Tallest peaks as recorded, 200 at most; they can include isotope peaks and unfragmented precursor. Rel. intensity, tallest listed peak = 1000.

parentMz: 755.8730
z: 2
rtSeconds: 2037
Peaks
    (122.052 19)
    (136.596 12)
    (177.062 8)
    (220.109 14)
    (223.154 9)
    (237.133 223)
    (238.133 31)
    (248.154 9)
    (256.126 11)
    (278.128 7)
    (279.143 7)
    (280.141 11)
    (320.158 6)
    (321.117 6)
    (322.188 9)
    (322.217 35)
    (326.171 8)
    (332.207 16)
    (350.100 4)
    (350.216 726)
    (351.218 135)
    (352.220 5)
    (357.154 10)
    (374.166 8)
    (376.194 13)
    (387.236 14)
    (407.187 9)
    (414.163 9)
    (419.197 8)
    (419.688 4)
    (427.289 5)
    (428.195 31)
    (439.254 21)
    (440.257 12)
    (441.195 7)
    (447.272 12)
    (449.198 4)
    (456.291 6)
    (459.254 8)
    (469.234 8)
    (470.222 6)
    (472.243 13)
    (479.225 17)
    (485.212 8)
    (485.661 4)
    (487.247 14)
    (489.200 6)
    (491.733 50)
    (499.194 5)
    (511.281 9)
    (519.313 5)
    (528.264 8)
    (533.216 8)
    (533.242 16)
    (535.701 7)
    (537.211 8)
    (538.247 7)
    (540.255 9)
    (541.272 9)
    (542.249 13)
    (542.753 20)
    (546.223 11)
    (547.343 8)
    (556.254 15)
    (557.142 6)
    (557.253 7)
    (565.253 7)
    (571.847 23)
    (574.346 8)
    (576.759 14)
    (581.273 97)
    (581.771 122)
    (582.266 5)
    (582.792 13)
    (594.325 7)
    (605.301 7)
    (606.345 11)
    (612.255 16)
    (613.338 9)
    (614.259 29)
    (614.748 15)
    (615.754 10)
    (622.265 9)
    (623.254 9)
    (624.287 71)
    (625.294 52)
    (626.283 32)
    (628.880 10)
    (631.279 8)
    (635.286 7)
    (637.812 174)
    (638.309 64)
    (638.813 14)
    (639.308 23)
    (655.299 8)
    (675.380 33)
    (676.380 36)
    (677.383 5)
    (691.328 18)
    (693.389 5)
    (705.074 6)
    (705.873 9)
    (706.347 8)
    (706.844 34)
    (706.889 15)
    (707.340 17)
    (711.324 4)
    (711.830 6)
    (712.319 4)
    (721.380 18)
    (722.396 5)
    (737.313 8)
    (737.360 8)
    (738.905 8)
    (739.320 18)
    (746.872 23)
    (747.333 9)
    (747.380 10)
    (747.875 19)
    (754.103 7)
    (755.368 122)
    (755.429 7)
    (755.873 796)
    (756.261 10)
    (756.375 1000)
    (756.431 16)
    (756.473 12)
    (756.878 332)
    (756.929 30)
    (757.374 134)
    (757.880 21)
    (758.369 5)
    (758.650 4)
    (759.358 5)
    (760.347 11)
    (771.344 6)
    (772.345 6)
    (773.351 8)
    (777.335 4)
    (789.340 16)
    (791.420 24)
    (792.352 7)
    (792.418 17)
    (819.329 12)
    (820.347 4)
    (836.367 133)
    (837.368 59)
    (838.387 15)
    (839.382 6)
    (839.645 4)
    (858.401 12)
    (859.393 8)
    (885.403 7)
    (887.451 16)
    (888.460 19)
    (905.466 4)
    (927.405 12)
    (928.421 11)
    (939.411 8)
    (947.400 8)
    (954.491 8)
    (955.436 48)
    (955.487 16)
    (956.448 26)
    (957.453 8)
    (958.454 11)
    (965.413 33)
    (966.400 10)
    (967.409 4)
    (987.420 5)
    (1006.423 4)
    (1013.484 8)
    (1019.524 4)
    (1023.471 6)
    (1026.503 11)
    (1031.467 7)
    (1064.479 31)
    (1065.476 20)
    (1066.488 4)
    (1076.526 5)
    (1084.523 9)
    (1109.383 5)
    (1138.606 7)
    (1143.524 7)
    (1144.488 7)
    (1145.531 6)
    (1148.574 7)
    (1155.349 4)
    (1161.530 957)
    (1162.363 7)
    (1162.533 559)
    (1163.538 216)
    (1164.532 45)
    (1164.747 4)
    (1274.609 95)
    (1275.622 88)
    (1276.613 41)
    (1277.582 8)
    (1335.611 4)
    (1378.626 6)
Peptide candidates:
1. VHIPVEPDMGNFR [firm, 99%]
Chemical formula: C67H103N19O19S | Calculated monoisotopic mass: 1509.7398 Da | Protein match: Tapemeasure protein (22, Q9B099) | Neutral mass: 1509.731 Da | Residues the ladder does not order: M9-N11, F12-R13
Interpreted peaks: b2 at 237.133, y2 at 322.188, a3 at 322.217, internal-PVE at 326.171, b3-H2O at 332.207, b3 at 350.216, b3+i at 351.218, b3+2i at 352.220, y3-NH3 at 419.197, internal-IPVE at 439.254, internal-IPVE+i at 440.257, internal-VEPD at 441.195, b4 at 447.272, internal-PVEPD at 538.247, y10²⁺ at 581.273, y10²⁺+i at 581.771, y5 at 624.287, y5+i at 625.294, y11²⁺ at 637.812, y11²⁺+i at 638.309, y11²⁺+2i at 638.813, b6 at 675.380, y12²⁺ at 706.347, y6 at 739.320, p-H2O²⁺ at 746.872, p-H2O²⁺+i at 747.380, p²⁺ at 755.873, p²⁺+i at 756.375, p²⁺+2i at 756.878, p²⁺+3i at 757.374, y7-NH3 at 819.329, y7 at 836.367, y7+i at 837.368, b8 at 887.451, y8-H2O at 947.400, y8 at 965.413, y9 at 1064.479, y9+i at 1065.476, y9+2i at 1066.488, y10-H2O at 1143.524, y10-NH3 at 1144.488, y10 at 1161.530, y10+i at 1162.533, y10+2i at 1163.538, y10+3i at 1164.532, y11 at 1274.609, y11+i at 1275.622

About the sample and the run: The material is from Mycobacterium phage Bxb1. Enzymatic digestion was performed using trypsin. Instrument of acquisition: timsTOF Pro 2.